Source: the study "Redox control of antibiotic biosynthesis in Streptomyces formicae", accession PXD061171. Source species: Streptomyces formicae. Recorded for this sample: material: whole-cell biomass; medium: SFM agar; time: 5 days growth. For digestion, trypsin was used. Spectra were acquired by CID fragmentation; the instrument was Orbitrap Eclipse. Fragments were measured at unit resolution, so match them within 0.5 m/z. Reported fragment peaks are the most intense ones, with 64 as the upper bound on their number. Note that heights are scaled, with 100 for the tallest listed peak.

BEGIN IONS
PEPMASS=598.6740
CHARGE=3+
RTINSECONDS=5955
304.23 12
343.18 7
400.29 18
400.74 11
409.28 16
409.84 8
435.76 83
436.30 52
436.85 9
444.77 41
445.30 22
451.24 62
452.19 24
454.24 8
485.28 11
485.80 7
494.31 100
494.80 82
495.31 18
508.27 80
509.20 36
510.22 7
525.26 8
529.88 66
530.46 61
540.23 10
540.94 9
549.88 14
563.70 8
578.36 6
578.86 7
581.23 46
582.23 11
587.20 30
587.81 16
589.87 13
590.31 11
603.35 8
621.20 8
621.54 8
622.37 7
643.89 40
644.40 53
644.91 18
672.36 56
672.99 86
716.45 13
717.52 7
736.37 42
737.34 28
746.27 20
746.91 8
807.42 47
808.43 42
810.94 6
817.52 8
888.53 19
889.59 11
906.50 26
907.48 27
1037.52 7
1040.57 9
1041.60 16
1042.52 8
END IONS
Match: (tmtpro)-QGLLTAVADLGFER
Estimated confidence: very high
Could also be: none
Chemical formula: C74[13C]7H133N19[15N]2O24
Monoisotopic mass: 1793.0008 Da
Error: -0.3 ppm
Explained intensity: 45%
Backbone bonds with an ion: 9 of 13
Organism: Streptomyces formicae
Observed mass: 1793.000 Da
Stretches of unproven order: Q1-L4, D9-L10
Peak assignments: y(2)+ (304.23) | y(3)+ (451.24) | y(4)+ (508.27) | y(6)+ (736.37) | y(7)+ (807.42) | y(8)+ (906.50) | y(8)++ (454.24) | y(10)++ (540.23) | b(4)+ (716.45) | b(5)+ (817.52) | b(5)++ (409.28) | b(6)+ (888.53) | b(7)++ (494.31) | b(8)++ (529.88) | b(10)++ (643.89) | b(11)++ (672.36) | b(12)++ (746.27) | b(13)++ (810.94) | b(7)-H2O++ (485.28) | b(8)-NH3+ (1041.60) | b(9)-H2O++ (578.36) | y(3)+ isotope (452.19) | y(4)+ isotope (509.20) | b(4)+ isotope (717.52) | b(6)+ isotope (889.59) | b(8)-NH3+ isotope (1042.52)